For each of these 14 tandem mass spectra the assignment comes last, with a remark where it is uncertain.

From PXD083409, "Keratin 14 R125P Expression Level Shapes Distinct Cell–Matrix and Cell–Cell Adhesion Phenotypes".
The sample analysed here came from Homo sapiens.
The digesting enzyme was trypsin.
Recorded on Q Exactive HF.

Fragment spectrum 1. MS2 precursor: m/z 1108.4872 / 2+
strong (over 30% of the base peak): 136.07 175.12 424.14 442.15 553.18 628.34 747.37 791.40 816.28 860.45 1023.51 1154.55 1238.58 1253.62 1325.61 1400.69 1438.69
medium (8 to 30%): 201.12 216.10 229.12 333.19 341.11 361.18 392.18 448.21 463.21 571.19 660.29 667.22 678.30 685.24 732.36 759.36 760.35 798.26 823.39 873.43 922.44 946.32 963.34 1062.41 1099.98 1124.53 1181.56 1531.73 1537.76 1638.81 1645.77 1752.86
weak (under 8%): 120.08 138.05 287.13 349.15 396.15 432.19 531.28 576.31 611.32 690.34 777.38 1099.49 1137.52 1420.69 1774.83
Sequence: EN(-nh3)GGTENMFVMYLGNKDASR 70% or another sequence or form 30%
Explained peaks: 1154.55 (y10) | 816.28 (b8) | 1023.51 (y9) | 1253.62 (y11) | 1400.69 (y12) | 747.37 (y7) | 175.12 (y1) | 136.07 (Y immonium) | 860.45 (y8) | 553.18 (b6-H2O) | 424.14 (b5-H2O) | 442.15 (b5) | 685.24 (b7) | 333.19 (y3) | 1531.73 (y13) | 1645.77 (y14) | 667.22 (b7-H2O) | 571.19 (b6) | 963.34 (b9) | 1099.98 (parent-NH3 2+) | 341.11 (b4) | 448.21 (y4) | 1062.41 (b10) | 798.26 (b8-H2O) | 946.32 (b9-NH3) | 216.10 (internal GGT) | 823.39 (y14 2+) | 120.08 (F immonium) | 576.31 (y5) | 1137.52 (y10-NH3) | 690.34 (y6)

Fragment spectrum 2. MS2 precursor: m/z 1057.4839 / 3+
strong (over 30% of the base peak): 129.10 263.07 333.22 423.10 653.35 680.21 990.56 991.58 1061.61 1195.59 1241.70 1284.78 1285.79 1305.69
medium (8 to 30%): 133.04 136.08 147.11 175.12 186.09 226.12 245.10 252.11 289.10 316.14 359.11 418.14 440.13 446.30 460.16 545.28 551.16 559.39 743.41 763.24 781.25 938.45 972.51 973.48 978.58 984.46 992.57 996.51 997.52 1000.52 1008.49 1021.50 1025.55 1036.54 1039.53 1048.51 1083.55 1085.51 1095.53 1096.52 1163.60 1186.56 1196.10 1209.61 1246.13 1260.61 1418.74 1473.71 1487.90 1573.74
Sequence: M(ox)DC(cam)QETPEGYKVM(diox)YTPMAPGNYLISVK 25% or M(ox)DC(cam)QETPEGYKVMYTPM(diox)APGNYLISVK 15% or another sequence or form 60%
Explained peaks, taking the likeliest candidate: 990.56 (y9) | 1195.59 (y21 2+) | 423.10 (b3) | 129.10 (y1-H2O) | 1061.61 (y10) | 263.07 (b2) | 680.21 (b5) | 333.22 (y3) | 147.11 (y1) | 781.25 (b6) | 551.16 (b4) | 446.30 (y4) | 133.04 (C(cam) immonium) | 418.14 (internal C(cam)QE) | 763.24 (b6-H2O) | 359.11 (b3-CH4SO) | 226.12 (internal APG) | 1246.13 (y22 2+) | 972.51 (y17 2+) | 559.39 (y5) | 136.08 (Y immonium)

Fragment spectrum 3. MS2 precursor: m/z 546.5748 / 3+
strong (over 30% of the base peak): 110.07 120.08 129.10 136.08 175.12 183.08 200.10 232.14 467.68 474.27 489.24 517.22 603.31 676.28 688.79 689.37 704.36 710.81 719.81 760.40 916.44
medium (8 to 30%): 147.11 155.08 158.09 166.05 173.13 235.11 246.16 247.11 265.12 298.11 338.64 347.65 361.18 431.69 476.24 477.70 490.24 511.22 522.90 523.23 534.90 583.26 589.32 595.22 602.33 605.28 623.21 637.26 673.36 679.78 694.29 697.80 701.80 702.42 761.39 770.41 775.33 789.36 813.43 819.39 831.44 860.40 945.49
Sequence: AQGGDGVVPDTELEGR with a calcium ion in place of two protons (+37.947 Da); the site is not settled 90%
Species: Homo sapiens
Explained peaks: 704.36 (y6) | 232.14 (y2) | 175.12 (y1) | 183.08 (b2-NH3) | 719.81 (y14 2+) | 710.81 (y14-H2O 2+) | 200.10 (b2) | 474.27 (y4) | 916.44 (y8) | 603.31 (y5) | 361.18 (y3) | 595.22 (a7) | 819.39 (y7) | 775.33 (y15-NH3 2+) | 523.23 (y15 3+ 13C) | 158.09 (y1-NH3) | 623.21 (b7) | 522.90 (y15 3+)

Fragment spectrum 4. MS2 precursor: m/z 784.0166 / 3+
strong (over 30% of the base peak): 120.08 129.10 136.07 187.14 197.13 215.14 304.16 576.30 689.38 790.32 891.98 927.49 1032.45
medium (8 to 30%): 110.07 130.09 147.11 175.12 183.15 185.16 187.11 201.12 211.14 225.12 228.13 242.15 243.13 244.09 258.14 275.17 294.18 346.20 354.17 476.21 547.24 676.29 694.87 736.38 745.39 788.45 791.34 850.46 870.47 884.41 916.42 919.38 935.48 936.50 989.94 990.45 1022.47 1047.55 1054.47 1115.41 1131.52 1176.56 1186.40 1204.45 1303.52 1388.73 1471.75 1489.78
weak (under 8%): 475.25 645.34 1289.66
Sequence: ELEFDTNMDAVQMVITEAQK and a potassium ion in place of a proton (+37.956 Da), position not fixed by the fragments 90%
Species: Homo sapiens
Explained peaks: 215.14 (a2) | 120.08 (F immonium) | 689.38 (y6) | 576.30 (y5) | 129.10 (y1-H2O) | 788.45 (y7) | 243.13 (b2) | 147.11 (y1) | 346.20 (y3) | 225.12 (b2-H2O) | 989.94 (y17 2+) | 1186.40 (b10-H2O) | 1047.55 (y9) | 258.14 (y2-NH3) | 916.42 (y16 2+) | 1054.47 (y18 2+) | 275.17 (y2) | 130.09 (y1-NH3) | 354.17 (b3-H2O) | 475.25 (y4)

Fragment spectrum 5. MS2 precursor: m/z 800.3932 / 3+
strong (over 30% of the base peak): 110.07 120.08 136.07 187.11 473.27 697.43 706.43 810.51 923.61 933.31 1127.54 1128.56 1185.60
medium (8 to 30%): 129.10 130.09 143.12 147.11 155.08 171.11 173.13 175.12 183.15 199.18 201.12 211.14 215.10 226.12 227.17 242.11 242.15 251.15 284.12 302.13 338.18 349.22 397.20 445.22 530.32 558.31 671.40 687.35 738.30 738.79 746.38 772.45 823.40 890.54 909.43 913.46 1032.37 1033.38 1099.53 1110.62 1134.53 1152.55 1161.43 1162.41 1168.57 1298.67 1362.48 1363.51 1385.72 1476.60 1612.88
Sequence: DRDNDSDDVESN(deam)LLLPAGIALR 25% or DRDN(deam)DSDDVESNLLLPAGIALR 10% or another sequence or form 65%
Explained peaks, taking the likeliest candidate: 697.43 (y7) | 810.51 (y8) | 923.61 (y9) | 933.31 (b8) | 175.12 (y1) | 349.22 (y7 2+) | 738.79 (b13 2+) | 1363.51 (b12) | 1032.37 (b9) | 226.12 (internal PAG) | 1476.60 (b13) | 1161.43 (b10) | 242.15 (internal AGI)

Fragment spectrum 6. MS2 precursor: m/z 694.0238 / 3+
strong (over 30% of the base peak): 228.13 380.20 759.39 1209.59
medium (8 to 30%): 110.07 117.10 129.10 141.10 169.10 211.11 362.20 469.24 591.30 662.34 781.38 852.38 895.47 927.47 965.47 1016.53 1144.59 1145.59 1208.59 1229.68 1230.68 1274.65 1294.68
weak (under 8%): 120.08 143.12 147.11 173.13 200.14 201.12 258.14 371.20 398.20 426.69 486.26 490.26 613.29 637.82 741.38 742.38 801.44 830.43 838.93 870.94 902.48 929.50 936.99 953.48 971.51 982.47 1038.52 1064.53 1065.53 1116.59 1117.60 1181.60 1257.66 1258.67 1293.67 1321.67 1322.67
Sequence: VQLNLMDLVSGIPATQSQK plus a potassium ion in place of a proton (+37.956 Da), site not determined 90%
Species: Homo sapiens
Explained peaks: 759.39 (y7) | 380.20 (y7 2+) | 228.13 (b2) | 1209.59 (b11 13C) | 1208.59 (b11) | 591.30 (y5) | 662.34 (y6) | 965.47 (b8) | 852.38 (b7) | 211.11 (b2-NH3) | 362.20 (y3) | 129.10 (y1-H2O) | 169.10 (internal PA) | 1016.53 (y10) | 141.10 (internal PA-CO) | 147.11 (y1) | 742.38 (y7-NH3) | 371.20 (y7-H2O 2+) | 741.38 (y7-H2O) | 398.20 (internal PATQ) | 613.29 (internal PATQSQ) | 490.26 (y4) | 1321.67 (b12) | 1064.53 (b9) | 258.14 (y2-NH3) | 982.47 (y18-NH3 2+) | 200.14 (a2) | 929.50 (y9)

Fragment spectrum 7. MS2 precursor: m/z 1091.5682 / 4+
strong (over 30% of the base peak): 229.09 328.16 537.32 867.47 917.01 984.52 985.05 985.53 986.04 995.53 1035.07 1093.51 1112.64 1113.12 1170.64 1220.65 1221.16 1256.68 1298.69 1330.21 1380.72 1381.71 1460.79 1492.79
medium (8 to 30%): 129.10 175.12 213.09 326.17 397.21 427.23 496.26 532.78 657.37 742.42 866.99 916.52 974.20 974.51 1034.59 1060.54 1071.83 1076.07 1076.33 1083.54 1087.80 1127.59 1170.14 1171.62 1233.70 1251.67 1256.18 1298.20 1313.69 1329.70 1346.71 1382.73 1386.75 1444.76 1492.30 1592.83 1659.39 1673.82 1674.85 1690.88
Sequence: NNVVSVNKEPVAEPDIM(ox)ATNGVVHVITN(deam)VLQPPANRPQER 40% or NNVVSVNKEPVAEPDIM(ox)ATNGVVHVITNVLQ(deam)PPANRPQER 20% or NNVVSVNKEPVAEPDIM(ox)ATN(deam)GVVHVITNVLQPPANRPQER 15% or another sequence or form 25%
Explained peaks, taking the likeliest candidate: 328.16 (b3) | 1113.12 (y20 2+) | 985.53 (y17 2+) | 229.09 (b2) | 1256.68 (y23 2+ 13C) | 1492.79 (y27 2+ 13C) | 1035.07 (y18 2+) | 1170.64 (y21 2+ 13C) | 867.47 (y15 2+) | 984.52 (b9) | 1380.72 (b13) | 1330.21 (y24 2+ 13C) | 917.01 (y16 2+) | 1220.65 (y22 2+) | 532.78 (y9 2+) | 175.12 (y1) | 1251.67 (b12) | 1256.18 (y23 2+) | 213.09 (internal PD) | 427.23 (b4) | 326.17 (internal EPV) | 657.37 (y17 3+) | 1170.14 (y21 2+) | 1592.83 (b15) | 742.42 (y20 3+) | 397.21 (internal EPVA) | 1329.70 (y24 2+) | 1076.07 (y19-NH3 2+) | 1492.30 (y27 2+) | 1386.75 (y12-H2O) | 496.26 (b5-H2O)

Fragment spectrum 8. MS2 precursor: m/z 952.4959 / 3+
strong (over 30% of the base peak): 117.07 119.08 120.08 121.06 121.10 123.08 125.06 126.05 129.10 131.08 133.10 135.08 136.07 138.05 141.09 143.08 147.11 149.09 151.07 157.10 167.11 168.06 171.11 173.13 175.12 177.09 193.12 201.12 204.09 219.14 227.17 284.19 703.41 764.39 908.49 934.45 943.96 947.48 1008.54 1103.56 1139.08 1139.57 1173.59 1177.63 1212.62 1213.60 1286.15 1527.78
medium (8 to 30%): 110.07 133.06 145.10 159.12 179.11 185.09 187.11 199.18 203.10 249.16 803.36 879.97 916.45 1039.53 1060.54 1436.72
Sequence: GLLFFAENGDRFISLNIEDGKLMVR picked at isotope +1 75% or GLLFFAEN(deam)GDRFISLNIEDGKLMVR 10% or another sequence or form 15%
Species: Homo sapiens
Explained peaks, taking the likeliest candidate: 120.08 (F immonium) | 175.12 (y1) | 171.11 (b2) | 1212.62 (y21 2+) | 1139.08 (y20 2+) | 947.48 (y8) | 703.41 (y6) | 1286.15 (y22 2+) | 1103.56 (y19 2+) | 284.19 (b3)

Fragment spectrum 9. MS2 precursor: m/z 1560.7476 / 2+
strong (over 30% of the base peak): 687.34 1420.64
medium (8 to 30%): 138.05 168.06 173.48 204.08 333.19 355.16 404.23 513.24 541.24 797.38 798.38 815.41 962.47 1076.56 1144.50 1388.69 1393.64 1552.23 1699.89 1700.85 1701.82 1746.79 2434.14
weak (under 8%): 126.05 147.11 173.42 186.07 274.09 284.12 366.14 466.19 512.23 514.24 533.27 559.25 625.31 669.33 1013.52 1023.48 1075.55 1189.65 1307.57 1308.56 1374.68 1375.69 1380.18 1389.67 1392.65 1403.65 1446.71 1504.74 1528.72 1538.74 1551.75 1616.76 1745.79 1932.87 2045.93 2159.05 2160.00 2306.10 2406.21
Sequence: unidentified

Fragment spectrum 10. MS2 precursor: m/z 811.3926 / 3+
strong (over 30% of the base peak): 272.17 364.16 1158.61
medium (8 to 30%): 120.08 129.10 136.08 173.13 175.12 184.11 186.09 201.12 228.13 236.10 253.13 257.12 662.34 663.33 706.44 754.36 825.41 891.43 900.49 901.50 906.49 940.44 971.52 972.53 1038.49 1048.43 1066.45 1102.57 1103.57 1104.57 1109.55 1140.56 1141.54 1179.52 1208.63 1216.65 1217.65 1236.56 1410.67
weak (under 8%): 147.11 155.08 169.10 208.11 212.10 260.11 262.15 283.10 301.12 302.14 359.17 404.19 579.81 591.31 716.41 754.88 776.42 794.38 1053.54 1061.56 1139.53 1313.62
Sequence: GPP(ox)GPP(ox)GASGDGSLLSLDYAELSSR 35% or another sequence or form 65%
Explained peaks: 175.12 (y1) | 1140.56 (y10) | 136.08 (Y immonium) | 940.44 (y8) | 825.41 (y7) | 662.34 (y6) | 1179.52 (b14) | 1066.45 (b13) | 1048.43 (b13-H2O) | 1053.54 (y9) | 404.19 (b5-H2O) | 155.08 (b2) | 262.15 (y2) | 591.31 (y5)

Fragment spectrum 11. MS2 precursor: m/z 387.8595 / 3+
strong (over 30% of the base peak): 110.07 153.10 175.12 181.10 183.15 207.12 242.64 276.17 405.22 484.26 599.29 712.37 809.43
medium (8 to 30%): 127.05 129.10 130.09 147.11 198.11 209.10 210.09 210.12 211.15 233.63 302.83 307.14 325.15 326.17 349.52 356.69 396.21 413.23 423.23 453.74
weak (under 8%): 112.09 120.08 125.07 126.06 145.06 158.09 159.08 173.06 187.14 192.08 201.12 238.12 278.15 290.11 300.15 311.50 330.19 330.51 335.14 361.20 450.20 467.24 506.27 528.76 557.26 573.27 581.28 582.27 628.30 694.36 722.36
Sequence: DGT(-h2o)PPIDAHTR 80% or D(-h2o)GTPPIDAHTR 10%
Species: Homo sapiens
Explained peaks, taking the likeliest candidate: 599.29 (y5) | 183.15 (internal PI-CO) | 405.22 (y7 2+) | 110.07 (H immonium) | 153.10 (internal T(-h2o)P-CO) | 276.17 (y2) | 712.37 (y6) | 484.26 (y4) | 207.12 (y3 2+) | 242.64 (y4 2+) | 175.12 (y1) | 809.43 (y7) | 181.10 (internal T(-h2o)P) | 413.23 (y3) | 453.74 (y8 2+) | 302.83 (y8 3+) | 198.11 (y3-H2O 2+) | 211.15 (internal PI) | 233.63 (y4-H2O 2+) | 396.21 (y7-H2O 2+) | 326.17 (internal PID) | 349.52 (y10 3+) | 423.23 (internal PPID) | 209.10 (internal AH) | 356.69 (y6 2+) | 145.06 (a2) | 300.15 (y5 2+) | 582.27 (y5-NH3) | 238.12 (internal GT(-h2o)P) | 581.28 (y5-H2O) | 450.20 (b5) | 158.09 (y1-NH3) | 278.15 (internal T(-h2o)PP) | 112.09 (R-NH3 immonium) | 173.06 (b2) | 330.51 (y9 3+) | 467.24 (y4-NH3) | 335.14 (b4-H2O) | 694.36 (y6-H2O)

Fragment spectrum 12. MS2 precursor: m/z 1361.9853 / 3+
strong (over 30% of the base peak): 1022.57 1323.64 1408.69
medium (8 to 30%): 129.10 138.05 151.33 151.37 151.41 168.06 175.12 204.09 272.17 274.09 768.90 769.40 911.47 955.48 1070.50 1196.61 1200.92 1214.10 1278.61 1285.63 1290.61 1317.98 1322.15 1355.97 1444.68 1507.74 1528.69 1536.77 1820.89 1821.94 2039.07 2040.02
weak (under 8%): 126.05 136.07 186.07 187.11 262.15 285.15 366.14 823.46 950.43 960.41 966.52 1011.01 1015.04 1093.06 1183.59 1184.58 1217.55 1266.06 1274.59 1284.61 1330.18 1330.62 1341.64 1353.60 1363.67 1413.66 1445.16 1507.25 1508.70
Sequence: DVPGDRTTIDLTEDENQYSIGN(deam)LKPDTEYEVSLISR 75% or another sequence or form 25%
Explained peaks: 1408.69 (y12) | 1323.64 (y35 3+) | 1290.61 (y34 3+) | 1070.50 (b10) | 175.12 (y1) | 1196.61 (y10) | 911.47 (y16 2+) | 1355.97 (parent-H2O 3+) | 1507.74 (y26 2+) | 1821.94 (y16) | 1536.77 (y13) | 955.48 (b9) | 1278.61 (y22 2+) | 769.40 (y13 2+ 13C) | 1444.68 (b26 2+) | 1214.10 (y21 2+) | 1528.69 (b14) | 768.90 (y13 2+) | 1413.66 (b13) | 966.52 (y8) | 1183.59 (b11) | 1093.06 (y19 2+) | 187.11 (a2) | 950.43 (b17 2+) | 1274.59 (b23 2+) | 262.15 (y2) | 1266.06 (b23-NH3 2+) | 136.07 (Y immonium)

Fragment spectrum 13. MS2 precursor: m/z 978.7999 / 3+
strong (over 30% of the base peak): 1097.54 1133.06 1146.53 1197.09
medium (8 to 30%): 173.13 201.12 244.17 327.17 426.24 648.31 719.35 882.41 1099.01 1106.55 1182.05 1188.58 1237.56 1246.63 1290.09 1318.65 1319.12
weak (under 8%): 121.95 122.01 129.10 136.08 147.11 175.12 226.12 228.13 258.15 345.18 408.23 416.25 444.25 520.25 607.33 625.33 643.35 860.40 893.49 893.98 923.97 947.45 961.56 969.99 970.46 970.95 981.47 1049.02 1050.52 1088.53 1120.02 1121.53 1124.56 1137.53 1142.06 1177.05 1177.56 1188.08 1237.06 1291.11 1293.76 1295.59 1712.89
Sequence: SLGSVQAPSYGARPVSSAAS(ph)VYAGAGGSGSR 85% or SLGSVQAPSYGARPVSS(ph)AASVYAGAGGSGSR 5%
Formula: C120H193N38O46P
Precursor error: +3.7 ppm
Species: Homo sapiens
Explained peaks, taking the likeliest candidate: 1097.54 (y24-H3PO4 2+) | 1133.06 (y25-H3PO4 2+) | 1197.09 (y26-H3PO4 2+) | 1146.53 (y24 2+) | 173.13 (a2) | 201.12 (b2) | 882.41 (y10) | 327.17 (b4-H2O) | 1318.65 (y29-H3PO4 2+) | 1182.05 (y25 2+) | 648.31 (y8) | 426.24 (b5-H2O) | 1237.56 (y26-NH3 2+) | 719.35 (y9) | 1246.63 (y27-H3PO4 2+) | 258.15 (b3) | 345.18 (b4) | 228.13 (internal VQ) | 625.33 (b7-H2O) | 643.35 (b7) | 175.12 (y1) | 981.47 (y11) | 416.25 (a5) | 520.25 (y6) | 923.97 (y21-H3PO4 2+) | 136.08 (Y immonium) | 1049.02 (y23-H3PO4 2+) | 1121.53 (y13-H3PO4) | 444.25 (b5) | 1237.06 (y26-H2O 2+) | 1137.53 (y24-H2O 2+)

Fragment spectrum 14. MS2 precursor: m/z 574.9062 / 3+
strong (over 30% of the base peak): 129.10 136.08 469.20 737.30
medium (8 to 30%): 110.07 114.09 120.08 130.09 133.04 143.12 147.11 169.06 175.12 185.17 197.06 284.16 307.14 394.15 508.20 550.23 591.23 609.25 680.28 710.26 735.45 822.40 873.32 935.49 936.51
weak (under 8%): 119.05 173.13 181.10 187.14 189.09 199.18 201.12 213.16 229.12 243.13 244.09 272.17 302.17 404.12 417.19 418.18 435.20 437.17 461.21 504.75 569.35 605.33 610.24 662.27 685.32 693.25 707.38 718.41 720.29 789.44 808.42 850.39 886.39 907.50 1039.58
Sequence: C(pyrocam)IHNTAGIYC(cam)DQC(cam)K 70% or another sequence or form 30%
Explained peaks: 136.08 (Y immonium) | 129.10 (y1-H2O) | 737.30 (b7) | 710.26 (y5) | 110.07 (H immonium) | 873.32 (y6) | 609.25 (b5) | 822.40 (a8) | 550.23 (y4) | 307.14 (y2) | 147.11 (y1) | 508.20 (b4) | 394.15 (b3) | 133.04 (C(cam) immonium) | 680.28 (b6) | 591.23 (b5-H2O) | 130.09 (y1-NH3) | 662.27 (b6-H2O) | 850.39 (b8) | 418.18 (y3-NH3) | 435.20 (y3) | 404.12 (internal C(cam)DQ) | 417.19 (y3-H2O) | 720.29 (b7-NH3) | 244.09 (internal DQ) | 437.17 (y6 2+)